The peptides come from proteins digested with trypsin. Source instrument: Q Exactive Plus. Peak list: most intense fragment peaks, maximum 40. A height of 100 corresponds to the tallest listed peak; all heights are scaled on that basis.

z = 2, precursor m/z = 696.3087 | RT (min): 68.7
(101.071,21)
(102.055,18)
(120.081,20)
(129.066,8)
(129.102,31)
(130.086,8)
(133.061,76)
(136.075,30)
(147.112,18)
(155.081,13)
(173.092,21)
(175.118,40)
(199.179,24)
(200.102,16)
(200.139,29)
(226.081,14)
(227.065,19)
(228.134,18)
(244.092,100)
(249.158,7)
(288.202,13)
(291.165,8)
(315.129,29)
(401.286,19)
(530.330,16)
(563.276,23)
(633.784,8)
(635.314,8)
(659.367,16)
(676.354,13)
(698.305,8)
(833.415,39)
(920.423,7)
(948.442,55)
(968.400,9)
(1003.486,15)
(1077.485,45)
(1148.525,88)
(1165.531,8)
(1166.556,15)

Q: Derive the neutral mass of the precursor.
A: It is 1390.603 Da, since (m/z − 1.00728) × 2 gives that value.

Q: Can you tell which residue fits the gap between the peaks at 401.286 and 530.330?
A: Measured gap 129.044 versus residue mass 129.043: a match to glutamate (E).

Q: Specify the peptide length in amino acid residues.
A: Residue count: 11.

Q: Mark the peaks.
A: y(1) +R (175.118), y(2) +L (288.202), y(3) +L (401.286), y(4) +E (530.330), y(5) +E (659.367), y(6) +C(pam) (833.415), y(7) +D (948.442), y(8) +E (1077.485), y(9) +A (1148.525), b(2) +DQ (244.092), b(3) +A (315.129), b(2)-H2O (226.081), b(2)-NH3 (227.065), QA internal (200.102), immonium Q (101.071), immonium E (102.055)

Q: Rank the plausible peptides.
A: DQAEDC(pam)EELLR (prob. 90%)

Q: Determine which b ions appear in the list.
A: b2 and b3.

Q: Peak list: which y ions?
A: y1, y2, y3, y4, y5, y6, y7, y8 and y9.